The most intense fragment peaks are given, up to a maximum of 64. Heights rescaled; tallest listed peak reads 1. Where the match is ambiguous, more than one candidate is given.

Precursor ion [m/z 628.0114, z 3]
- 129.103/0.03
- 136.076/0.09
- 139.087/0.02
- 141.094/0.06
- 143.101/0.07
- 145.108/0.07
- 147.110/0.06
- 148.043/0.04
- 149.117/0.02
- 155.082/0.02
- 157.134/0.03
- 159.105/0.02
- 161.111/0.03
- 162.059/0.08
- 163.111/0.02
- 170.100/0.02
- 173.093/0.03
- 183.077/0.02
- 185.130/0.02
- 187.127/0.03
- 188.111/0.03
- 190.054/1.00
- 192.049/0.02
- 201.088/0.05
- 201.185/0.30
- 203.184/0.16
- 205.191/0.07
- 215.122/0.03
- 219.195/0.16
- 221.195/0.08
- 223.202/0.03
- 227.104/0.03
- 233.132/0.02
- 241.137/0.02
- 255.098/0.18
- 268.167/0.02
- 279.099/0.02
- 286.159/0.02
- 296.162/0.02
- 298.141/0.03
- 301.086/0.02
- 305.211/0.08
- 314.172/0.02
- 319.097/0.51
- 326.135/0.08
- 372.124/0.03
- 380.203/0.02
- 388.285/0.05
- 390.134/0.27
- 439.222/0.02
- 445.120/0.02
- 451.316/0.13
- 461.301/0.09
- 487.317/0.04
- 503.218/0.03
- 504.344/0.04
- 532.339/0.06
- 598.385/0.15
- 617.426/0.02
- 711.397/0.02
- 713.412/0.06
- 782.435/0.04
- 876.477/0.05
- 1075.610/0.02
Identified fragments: y1 = 451.316, y2 = 598.385, y3 = 713.412, y4 = 876.477, b1 = 190.054, b2 = 319.097, b3 = 390.134, b4 = 503.218, b2-64 = 255.098, b2-18 = 301.086, b3-64 = 326.135, b3-18 = 372.124, b4-64 = 439.222, a1 = 162.059, AI-28 internal = 157.134, EA-28 internal = 173.093, EA-18 internal = 183.077, AI internal = 185.130, EA internal = 201.088, YD internal = 279.099, EAI-18 internal = 296.162, EAI internal = 314.172, AK[iTRAQ8plex] internal = 504.344, IAK[iTRAQ8plex] internal = 617.426, K[iTRAQ8plex]YD internal = 711.397, AK[iTRAQ8plex]YD internal = 782.435, Y immonium = 136.076, whole tag = 305.211
Match: [Acetyl]-M[Oxidation]EAIAK[iTRAQ8plex]YDFK[iTRAQ8plex] (0.99)
Mods: acetylation on the N-terminus, oxidation on M1, an iTRAQ 8-plex tag on K6 and an iTRAQ 8-plex tag on K10 | Elemental formula: C72[13C]14H136N18[15N]2O24S | Error: -2.3 ppm | Explained intensity: 63% | Neutral mass: 1881.012 Da | Order not shown by the fragments: A5-K6

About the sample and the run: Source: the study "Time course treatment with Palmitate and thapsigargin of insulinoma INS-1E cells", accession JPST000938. The sample is from Rattus rattus. Sample details: material: INS-1E insulinoma cells; strain: INS-1E. Enzyme used for proteolysis: trypsin. Instrument: LTQ Orbitrap Velos; fragmentation: HCD.